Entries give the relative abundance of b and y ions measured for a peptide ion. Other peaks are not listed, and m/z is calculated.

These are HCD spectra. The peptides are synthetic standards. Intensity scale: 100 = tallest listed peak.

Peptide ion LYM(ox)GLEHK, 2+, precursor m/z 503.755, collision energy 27
  730.355 <100> "y6"
  447.213 <88> "y7++"
  583.320 <57> "y5"
  277.155 <43> "b2"
  365.681 <31> "y6++"
  893.419 <24> "y7"
  284.172 <22> "y2"
  147.113 <12> "y1"
  413.214 <8> "y3"
  424.190 <7> "b3"
  860.397 <5> "b7"
  526.298 <4> "y4"
  481.212 <3> "b4"
  723.338 <3> "b6"
  594.296 <2> "b5"

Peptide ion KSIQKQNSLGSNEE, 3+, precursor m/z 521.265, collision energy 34
  148.060 <100> "y1"
  643.347 <52> "b12++"
  707.868 <22> "b13++"
  457.277 <13> "b4"
  586.325 <12> "b11++"
  514.298 <11> "b9++"
  542.809 <11> "b10++"
  329.218 <10> "b3"
  457.756 <9> "b8++"
  216.134 <5> "b2"
  585.372 <5> "b5"
  277.103 <4> "y2"
  414.240 <3> "b7++"
  1027.589 <3> "b9"
  713.430 <2> "b6"
  914.505 <2> "b8"

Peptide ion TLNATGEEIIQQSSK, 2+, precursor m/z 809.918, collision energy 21
  1118.569 <100> "y10"
  702.852 <92> "y13++"
  1219.616 <69> "y11"
  577.294 <65> "y5"
  690.378 <54> "y6"
  400.219 <42> "b4"
  932.505 <38> "y8"
  321.177 <35> "y3"
  449.235 <35> "y4"
  329.182 <31> "b3"
  501.267 <31> "b5"
  1290.654 <31> "y12"
  1404.697 <31> "y13"
  215.139 <27> "b2"
  803.462 <27> "y7"
  929.457 <23> "b9"
  1042.542 <23> "b10"
  1061.547 <23> "y9"
  234.145 <15> "y2"
  687.331 <15> "b7"
  816.373 <15> "b8"
  1170.600 <12> "b11"
  1298.659 <12> "b12"
  610.312 <8> "y11++"
  759.394 <8> "y14++"
  1385.691 <8> "b13"
  147.113 <4> "y1"
  558.288 <4> "b6"

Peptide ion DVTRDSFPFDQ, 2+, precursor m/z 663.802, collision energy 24
  821.379 <100> "b7"
  506.225 <80> "y4"
  262.103 <36> "y2"
  147.076 <32> "y1"
  1065.500 <31> "b9"
  1180.527 <28> "b10"
  459.719 <9> "b8++"
  590.767 <7> "b10++"
  674.310 <7> "b6"
  653.293 <5> "y5"
  409.172 <4> "y3"
  1112.501 <4> "y9"
  472.251 <3> "b4"
  1011.453 <3> "y8"
  215.103 <2> "b2"
  533.254 <2> "b9++"
  918.432 <2> "b8"

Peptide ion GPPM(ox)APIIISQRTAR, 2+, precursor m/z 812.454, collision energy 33
  155.081 <100> "b2"
  1154.700 <91> "y10"
  175.119 <82> "y1"
  577.854 <64> "y10++"
  470.207 <45> "b5"
  613.372 <36> "y11++"
  252.134 <27> "b3"
  399.170 <27> "b4"
  246.156 <18> "y2"
  347.204 <18> "y3"
  718.395 <18> "y6"
  735.417 <18> "y13++"
  831.480 <18> "y7"
  944.564 <18> "y8"
  1225.738 <18> "y11"
  1469.826 <18> "y13"
  1449.788 <9> "b14"

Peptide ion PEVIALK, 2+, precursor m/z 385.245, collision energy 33
  147.113 <100> "y1"
  227.103 <86> "b2"
  672.429 <61> "y6"
  326.171 <58> "b3"
  331.234 <44> "y3"
  543.386 <44> "y5"
  260.197 <39> "y2"
  510.292 <27> "b5"
  439.255 <25> "b4"
  444.318 <25> "y4"

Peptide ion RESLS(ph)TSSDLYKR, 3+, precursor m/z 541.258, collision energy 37
  466.277 <100> "y3"
  579.361 <92> "y4"
  781.420 <83> "y6"
  868.452 <77> "y7"
  694.388 <76> "y5"
  175.119 <62> "y1"
  286.151 <36> "b2"
  303.214 <31> "y2"
  391.214 <23> "y6++"
  290.184 <21> "y4++"
  434.730 <16> "y7++"
  969.500 <16> "y8"
  347.698 <14> "y5++"
  1043.404 <10> "b9"
  653.265 <9> "b5"
  485.254 <6> "y8++"
  486.267 <5> "b4"
  233.642 <4> "y3++"
  373.183 <4> "b3"
  327.136 <3> "b5++"
  754.313 <2> "b6"

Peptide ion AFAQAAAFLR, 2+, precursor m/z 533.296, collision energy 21
  648.383 <100> "y6"
  847.478 <86> "y8"
  219.113 <81> "b2"
  577.346 <79> "y5"
  424.243 <72> "y8++"
  776.441 <52> "y7"
  506.309 <39> "y4"
  290.150 <38> "b3"
  489.246 <32> "b5"
  418.208 <27> "b4"
  435.271 <24> "y3"
  388.724 <21> "y7++"
  497.777 <17> "y9++"
  560.283 <16> "b6"
  288.203 <11> "y2"
  175.119 <10> "y1"
  631.320 <9> "b7"
  778.388 <4> "b8"
  891.472 <3> "b9"

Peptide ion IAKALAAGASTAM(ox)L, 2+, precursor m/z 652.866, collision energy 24
  279.137 <100> "y2"
  587.318 <51> "b13++"
  639.419 <48> "b7"
  568.382 <43> "b6"
  1026.594 <43> "b12"
  497.345 <41> "b5"
  666.313 <34> "y7"
  737.350 <34> "y8"
  767.477 <34> "b9"
  808.387 <30> "y9"
  350.174 <25> "y3"
  384.261 <23> "b4"
  538.254 <22> "y5"
  854.509 <16> "b10"
  513.801 <14> "b12++"
  451.222 <12> "y4"
  955.557 <12> "b11"
  313.223 <10> "b3"
  696.440 <10> "b8"
  185.128 <9> "b2"
  596.324 <8> "y13++"
  609.291 <7> "y6"
  1173.630 <7> "b13"
  992.508 <6> "y11"
  1120.603 <6> "y12"
  478.282 <5> "b11++"
  921.471 <5> "y10"
  560.805 <4> "y12++"
  1191.640 <3> "y13"
  132.102 <2> "y1"

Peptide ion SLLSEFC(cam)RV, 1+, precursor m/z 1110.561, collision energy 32
  581.286 <100> "y4"
  993.482 <65> "b8"
  201.123 <34> "b2"
  314.207 <34> "b3"
  401.239 <17> "b4"
  530.282 <17> "b5"
  677.350 <17> "b6"
  274.187 <15> "y2"
  434.218 <15> "y3"
  797.361 <15> "y6"
  910.445 <11> "y7"
  710.329 <8> "y5"
  837.381 <5> "b7"

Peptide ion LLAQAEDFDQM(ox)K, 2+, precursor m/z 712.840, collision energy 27
  999.409 <100> "y8"
  227.175 <84> "b2"
  1198.505 <79> "y10"
  928.372 <50> "y7"
  799.329 <32> "y6"
  599.756 <27> "y10++"
  1127.467 <25> "y9"
  298.213 <24> "b3"
  684.302 <22> "y5"
  537.234 <15> "y4"
  564.237 <14> "y9++"
  426.271 <13> "b4"
  497.308 <11> "b5"
  422.207 <10> "y3"
  294.148 <9> "y2"
  656.298 <8> "y11++"
  147.113 <5> "y1"
  626.351 <4> "b6"
  1311.589 <4> "y11"
  741.378 <3> "b7"
  1003.473 <3> "b9"
  888.446 <2> "b8"
  1278.567 <2> "b11"
  464.689 <1> "y7++"
  500.208 <1> "y8++"
  1131.532 <1> "b10"

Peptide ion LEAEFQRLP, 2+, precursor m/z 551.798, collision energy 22
  860.462 <100> "y7"
  243.134 <70> "b2"
  987.526 <48> "b8"
  660.383 <42> "y5"
  116.071 <34> "y1"
  494.267 <32> "b8++"
  437.725 <25> "b7++"
  789.425 <25> "y6"
  513.314 <21> "y4"
  314.171 <19> "b3"
  385.256 <17> "y3"
  443.214 <17> "b4"
  430.735 <15> "y7++"
  874.442 <10> "b7"
  989.505 <9> "y8"
  229.155 <6> "y2"

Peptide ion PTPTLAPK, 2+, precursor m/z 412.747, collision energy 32
  626.387 <100> "y6"
  244.166 <64> "y2"
  199.108 <56> "b2"
  313.697 <32> "y6++"
  315.203 <20> "y3"
  529.334 <15> "y5"
  727.435 <15> "y7"
  428.287 <10> "y4"
  147.113 <8> "y1"
  364.221 <2> "y7++"
  581.329 <2> "b6"
  397.208 <1> "b4"

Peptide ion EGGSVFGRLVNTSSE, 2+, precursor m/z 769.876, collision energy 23
  1002.537 <100> "b10"
  235.092 <96> "y2"
  537.215 <79> "y5"
  1109.559 <70> "y10"
  322.124 <59> "y3"
  962.490 <52> "y9"
  423.172 <45> "y4"
  1116.580 <40> "b11"
  609.317 <39> "b12++"
  1217.627 <32> "b12"
  148.060 <27> "y1"
  652.833 <26> "b13++"
  430.193 <24> "b5"
  903.468 <24> "b9"
  1304.659 <22> "b13"
  331.125 <18> "b4"
  696.349 <18> "b14++"
  636.284 <17> "y6"
  558.793 <13> "b11++"
  577.262 <13> "b6"
  790.384 <13> "b8"
  1208.627 <12> "y11"
  749.368 <7> "y7"
  905.469 <6> "y8"
  244.093 <5> "b3"
  676.844 <4> "y13++"
  187.071 <3> "b2"
  604.817 <3> "y11++"
  705.355 <3> "y14++"
  1295.659 <3> "y12"
  501.772 <2> "b10++"
  555.283 <2> "y10++"
  648.333 <2> "y12++"
  1391.691 <2> "b14"
  1352.680 <1> "y13"